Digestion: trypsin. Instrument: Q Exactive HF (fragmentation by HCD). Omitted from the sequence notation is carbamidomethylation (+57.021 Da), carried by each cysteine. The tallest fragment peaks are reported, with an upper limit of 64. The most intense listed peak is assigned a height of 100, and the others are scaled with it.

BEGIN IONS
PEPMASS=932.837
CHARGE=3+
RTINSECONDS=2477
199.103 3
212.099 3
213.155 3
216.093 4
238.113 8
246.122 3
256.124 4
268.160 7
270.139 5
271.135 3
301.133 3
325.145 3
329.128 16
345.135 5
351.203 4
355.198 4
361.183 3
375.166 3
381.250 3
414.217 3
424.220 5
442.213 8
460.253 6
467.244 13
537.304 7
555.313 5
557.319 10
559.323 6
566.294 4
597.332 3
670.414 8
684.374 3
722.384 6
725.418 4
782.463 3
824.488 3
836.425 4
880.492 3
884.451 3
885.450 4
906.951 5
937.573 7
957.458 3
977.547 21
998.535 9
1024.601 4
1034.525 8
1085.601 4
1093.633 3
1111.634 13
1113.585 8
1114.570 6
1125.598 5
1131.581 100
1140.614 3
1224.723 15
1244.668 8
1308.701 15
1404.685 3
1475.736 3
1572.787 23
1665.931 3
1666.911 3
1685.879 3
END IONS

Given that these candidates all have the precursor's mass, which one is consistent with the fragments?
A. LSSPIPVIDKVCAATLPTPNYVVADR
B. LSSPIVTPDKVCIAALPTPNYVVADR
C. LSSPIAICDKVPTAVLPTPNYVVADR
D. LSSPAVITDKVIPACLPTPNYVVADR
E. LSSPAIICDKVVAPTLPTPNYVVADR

Select D (LSSPAVITDKVIPACLPTPNYVVADR). Matched ions (b and y): 11 for A, 11 for B, 13 for C, 18 for D and 13 for E.

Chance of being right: 99%
Annotation: 361.183: y3; 460.253: y4; 559.323: y5; 722.384: y6; 836.425: y7; 467.244: y8++; 1034.525: y9; 1131.581: y10; 566.294: y10++; 1244.668: y11; 1404.685: y12; 1475.736: y13; 1572.787: y14; 1685.879: y15; 555.313: b6; 1111.634: b11; 1224.723: b12; 1665.931: b16; 884.451: y16-NH3++; 537.304: b6-H2O; 1093.633: b11-H2O; 329.128: int. PAC; 355.198: int. SPAV; 375.166: int. PNY; 381.250: int. PAVI; 442.213: int. IPAC